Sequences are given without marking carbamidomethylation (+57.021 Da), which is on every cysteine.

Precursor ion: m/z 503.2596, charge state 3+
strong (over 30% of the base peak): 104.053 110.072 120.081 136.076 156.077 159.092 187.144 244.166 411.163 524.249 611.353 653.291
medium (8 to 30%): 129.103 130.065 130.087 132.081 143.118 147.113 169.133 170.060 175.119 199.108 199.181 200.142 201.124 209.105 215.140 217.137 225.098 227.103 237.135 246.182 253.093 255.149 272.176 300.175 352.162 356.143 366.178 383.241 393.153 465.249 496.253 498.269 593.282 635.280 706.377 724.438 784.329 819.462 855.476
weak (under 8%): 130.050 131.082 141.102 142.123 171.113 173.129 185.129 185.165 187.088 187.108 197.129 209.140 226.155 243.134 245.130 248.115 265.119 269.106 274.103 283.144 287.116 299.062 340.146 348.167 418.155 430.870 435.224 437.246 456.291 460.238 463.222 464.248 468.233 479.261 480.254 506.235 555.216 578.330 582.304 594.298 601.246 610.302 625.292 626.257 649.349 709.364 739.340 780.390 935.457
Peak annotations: 147.113 y(1)+ +K, 246.182 y(2)+ +V, 383.241 y(3)+ +H, 498.269 y(4)+ +D, 611.353 y(5)+ +L, 724.438 y(6)+ +I, 855.476 y(7)+ +M, 225.098 b(2)+ +HS, 411.163 b(4)+ +AD, 524.249 b(5)+ +I, 653.291 b(6)+ +E, 784.329 b(7)+ +M, 129.103 y(1)-H2O+, 130.087 y(1)-NH3+, 480.254 y(4)-H2O+, 393.153 b(4)-H2O+, 506.235 b(5)-H2O+, 635.280 b(6)-H2O+, 496.253 a(5)+, 625.292 a(6)+, 274.103 int(SAD), 352.162 int(DHV), 366.178 int(LDH), 465.249 int(LDHV), 479.261 int(ILDH), 104.053 Imm-M, 110.072 Imm-H
Proposed sequence: HSADIEMILDHVK - 99%
Formula: C65H106N18O21S
Calculated mass: 1506.7501 Da
Precursor error: +4.6 ppm
Explained intensity: 41%
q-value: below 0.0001
Observed mass: 1506.757 Da

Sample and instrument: Enzyme used for proteolysis: trypsin. The fragmentation method was HCD.